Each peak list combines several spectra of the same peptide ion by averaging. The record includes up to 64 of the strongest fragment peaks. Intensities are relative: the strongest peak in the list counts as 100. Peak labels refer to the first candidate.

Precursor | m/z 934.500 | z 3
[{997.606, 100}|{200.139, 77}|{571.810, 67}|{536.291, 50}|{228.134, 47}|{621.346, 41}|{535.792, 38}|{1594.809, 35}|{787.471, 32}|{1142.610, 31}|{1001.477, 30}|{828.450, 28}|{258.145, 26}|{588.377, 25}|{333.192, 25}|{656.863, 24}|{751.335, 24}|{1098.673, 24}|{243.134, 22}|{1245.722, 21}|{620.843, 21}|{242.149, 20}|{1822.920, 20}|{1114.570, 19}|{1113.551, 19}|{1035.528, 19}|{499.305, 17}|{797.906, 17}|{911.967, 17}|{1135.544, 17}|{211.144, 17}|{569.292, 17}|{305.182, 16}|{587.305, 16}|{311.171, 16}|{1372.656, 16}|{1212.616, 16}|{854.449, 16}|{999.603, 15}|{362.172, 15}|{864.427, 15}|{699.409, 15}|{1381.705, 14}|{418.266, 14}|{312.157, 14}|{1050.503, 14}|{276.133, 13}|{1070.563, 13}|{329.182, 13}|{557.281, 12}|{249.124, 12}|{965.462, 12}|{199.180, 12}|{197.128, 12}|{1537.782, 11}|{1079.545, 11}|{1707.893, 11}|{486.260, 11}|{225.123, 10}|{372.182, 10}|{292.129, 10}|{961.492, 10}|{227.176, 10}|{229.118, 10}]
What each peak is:
- 305.182: y3
- 418.266: y4
- 588.377: y6
- 787.471: y8
- 997.606: y10
- 499.305: y10++
- 1245.722: y12
- 258.145: b3
- 486.260: b5
- 587.305: b6
- 828.450: b8
- 1113.551: b11
- 1212.616: b12
- 1372.656: b14
- 699.409: y7-NH3
- 569.292: b6-H2O
- 1114.570: b11 isotope
Ranked matches: {"SGLLDTLQNNGVGCIAFTPLAQGLLTGK": 0.99}
Modified residues: none | Elemental formula: C123H205N33O39S | Calculated mass: 2800.4793 Da | Protein's organism: Escherichia coli

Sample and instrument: organism=Escherichia coli. Fragmentation was done with HCD.